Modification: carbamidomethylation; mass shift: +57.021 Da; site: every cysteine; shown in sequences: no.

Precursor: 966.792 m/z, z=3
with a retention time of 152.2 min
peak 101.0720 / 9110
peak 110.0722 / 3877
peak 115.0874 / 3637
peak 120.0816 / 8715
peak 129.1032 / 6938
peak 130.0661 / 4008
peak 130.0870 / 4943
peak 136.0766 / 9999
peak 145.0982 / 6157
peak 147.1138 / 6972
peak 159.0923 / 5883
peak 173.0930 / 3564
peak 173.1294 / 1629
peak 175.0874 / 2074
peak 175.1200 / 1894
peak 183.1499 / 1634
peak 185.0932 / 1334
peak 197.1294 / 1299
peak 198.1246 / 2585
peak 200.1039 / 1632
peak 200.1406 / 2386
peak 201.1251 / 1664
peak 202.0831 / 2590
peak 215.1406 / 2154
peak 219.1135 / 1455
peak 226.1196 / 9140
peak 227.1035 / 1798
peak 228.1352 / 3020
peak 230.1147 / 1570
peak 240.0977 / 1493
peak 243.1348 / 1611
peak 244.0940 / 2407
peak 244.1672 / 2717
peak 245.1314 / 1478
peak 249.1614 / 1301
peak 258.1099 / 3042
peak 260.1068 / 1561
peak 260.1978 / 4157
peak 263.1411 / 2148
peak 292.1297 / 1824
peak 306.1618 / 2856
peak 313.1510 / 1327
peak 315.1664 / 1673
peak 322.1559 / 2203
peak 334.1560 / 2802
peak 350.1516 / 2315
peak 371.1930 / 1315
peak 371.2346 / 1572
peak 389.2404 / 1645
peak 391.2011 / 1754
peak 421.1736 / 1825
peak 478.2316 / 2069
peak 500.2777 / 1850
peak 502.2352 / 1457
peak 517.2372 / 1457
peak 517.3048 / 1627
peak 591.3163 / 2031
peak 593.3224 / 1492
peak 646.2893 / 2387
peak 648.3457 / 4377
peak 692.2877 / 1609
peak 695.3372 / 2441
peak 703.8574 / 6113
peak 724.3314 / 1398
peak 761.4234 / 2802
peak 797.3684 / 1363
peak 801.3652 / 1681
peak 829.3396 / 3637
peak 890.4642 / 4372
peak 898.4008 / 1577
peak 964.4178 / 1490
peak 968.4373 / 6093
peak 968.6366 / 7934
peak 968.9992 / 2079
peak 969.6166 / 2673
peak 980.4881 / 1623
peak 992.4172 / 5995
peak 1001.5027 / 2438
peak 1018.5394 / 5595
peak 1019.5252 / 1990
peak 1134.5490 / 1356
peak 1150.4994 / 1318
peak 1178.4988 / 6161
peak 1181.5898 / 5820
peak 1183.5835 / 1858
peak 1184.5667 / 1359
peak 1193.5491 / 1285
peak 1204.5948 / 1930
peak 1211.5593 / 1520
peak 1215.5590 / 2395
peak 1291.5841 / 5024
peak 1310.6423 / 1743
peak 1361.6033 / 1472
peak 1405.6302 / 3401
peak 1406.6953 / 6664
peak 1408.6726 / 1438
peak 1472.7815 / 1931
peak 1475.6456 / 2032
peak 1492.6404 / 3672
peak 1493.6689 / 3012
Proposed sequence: TAQDFEHYWLNSPQYQELMQEIK - 99%
Molecular formula: C131H188N32O41S | Calculated mass: 2897.3330 Da | Share of listed intensity explained: 69% | Backbone bonds with an ion: 17 of 22 | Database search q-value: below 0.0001 | From protein: ATP-binding cassette transporter (SNQ2, A0A1D8PQ95) | Protein's organism: Candida albicans | Precursor neutral mass: 2897.354 Da
Peaks accounted for: 147.1138 -> y(1) | 260.1978 -> y(2) | 389.2404 -> y(3) | 517.3048 -> y(4) | 648.3457 -> y(5) | 761.4234 -> y(6) | 890.4642 -> y(7) | 1018.5394 -> y(8) | 1181.5898 -> y(9) | 1406.6953 -> y(11) | 703.8574 -> y(11)++ | 173.0930 -> b(2) | 692.2877 -> b(6) | 829.3396 -> b(7) | 992.4172 -> b(8) | 1178.4988 -> b(9) | 1291.5841 -> b(10) | 646.2893 -> b(10)++ | 1405.6302 -> b(11) | 1492.6404 -> b(12) | 129.1032 -> y(1)-H2O | 130.0870 -> y(1)-NH3 | 371.2346 -> y(3)-H2O | 500.2777 -> y(4)-NH3 | 1001.5027 -> y(8)-NH3 | 695.3372 -> y(11)-NH3++ | 1475.6456 -> b(12)-NH3 | 145.0982 -> a(2) | 964.4178 -> a(8) | 1150.4994 -> a(9) | 185.0932 -> internal SP | 198.1246 -> internal PQ-CO | 200.1039 -> internal AQ | 200.1406 -> internal LN-CO | 202.0831 -> internal NS | 215.1406 -> internal EL-CO | 226.1196 -> internal PQ | 228.1352 -> internal LN | 230.1147 -> internal QE-CO | 240.0977 -> internal QE-H2O | 243.1348 -> internal EL | 244.0940 -> internal QD | 245.1314 -> internal LM | 258.1099 -> internal QE | 260.1068 -> internal MQ | 292.1297 -> internal QY | 313.1510 -> internal SPQ | 315.1664 -> internal LNS | 322.1559 -> internal YW-CO | 350.1516 -> internal YW | 371.1930 -> internal QEL | 421.1736 -> internal YQE | 502.2352 -> internal QELM | 101.0720 -> Imm-Q | 110.0722 -> Imm-H | 120.0816 -> Imm-F | 136.0766 -> Imm-Y | 159.0923 -> Imm-W

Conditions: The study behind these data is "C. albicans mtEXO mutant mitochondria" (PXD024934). Sample source (organism): Candida albicans. Sample conditions: material: isolated mitochondria; extract: FASP trypsin digest. The protease here was trypsin. These are HCD spectra acquired on LTQ Orbitrap Elite.